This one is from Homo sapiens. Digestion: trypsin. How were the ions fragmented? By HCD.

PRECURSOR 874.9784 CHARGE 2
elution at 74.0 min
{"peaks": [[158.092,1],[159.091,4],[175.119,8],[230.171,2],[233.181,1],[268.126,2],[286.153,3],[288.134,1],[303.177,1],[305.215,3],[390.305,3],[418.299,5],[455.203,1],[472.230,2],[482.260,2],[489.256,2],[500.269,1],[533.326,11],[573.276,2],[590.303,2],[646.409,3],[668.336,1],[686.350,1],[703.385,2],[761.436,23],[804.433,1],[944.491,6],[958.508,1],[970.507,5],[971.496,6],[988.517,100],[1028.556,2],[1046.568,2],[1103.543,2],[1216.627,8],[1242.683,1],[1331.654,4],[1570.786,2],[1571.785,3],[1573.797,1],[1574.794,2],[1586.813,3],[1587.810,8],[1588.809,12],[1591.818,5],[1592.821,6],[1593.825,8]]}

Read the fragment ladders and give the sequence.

The precursor ion at m/z 874.9784 carries charge 2+, so its neutral mass is 1747.942 Da.

y ions in order from the C-terminus, measured from water plus a proton (19.018):
y1 175.119: +156.101 = R
y2 303.177: +128.058 = Q
y3 489.256: +186.079 = W
y4 590.303: +101.047 = T
y5 703.385: +113.082 = L/I
y6 804.433: +101.048 = T
y8 988.517: +184.084 = a gap that fits P + S (order open)
y9 1103.543: +115.026 = D
y10 1216.627: +113.084 = L/I
y11 1331.654: +115.027 = D
Last y ion to MH+: 417.30 = L/I with the terminal +304.21

b ladder, starting at 1.007 for a proton, read from the N-terminus:
b1 418.299: +417.292 = L/I with the terminal +304.21
b2 533.326: +115.027 = D
b3 646.409: +113.083 = L/I
b4 761.436: +115.027 = D
b(n) 1046.568: +285.132 = a gap that fits E + R, or V + W (order open)

The steps fix (tmtpro)-LDLD{184.084}TLTWQR, where a mass stands for residues that they leave open. Each L may be isoleucine.

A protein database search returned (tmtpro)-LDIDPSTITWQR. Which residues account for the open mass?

184.084 = PS (calculated 184.085)
Whole peptide: calculated 1747.943 Da, measured 1747.942.

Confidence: 99%
Peak annotations: {"158.092": "y1-NH3", "159.091": "immonium W", "175.119": "y1", "286.153": "y2-NH3", "288.134": "int. TW", "303.177": "y2", "305.215": "intact tag", "390.305": "a1", "418.299": "b1", "472.230": "y3-NH3", "489.256": "y3", "500.269": "int. PSTIT", "533.326": "b2", "573.276": "y4-NH3", "590.303": "y4", "646.409": "b3", "686.350": "int. PSTITW", "703.385": "y5", "761.436": "b4", "804.433": "y6", "970.507": "y8-H2O", "971.496": "y8-NH3", "988.517": "y8", "1028.556": "b7-H2O", "1046.568": "b7", "1103.543": "y9", "1216.627": "y10", "1242.683": "b9-H2O", "1331.654": "y11"}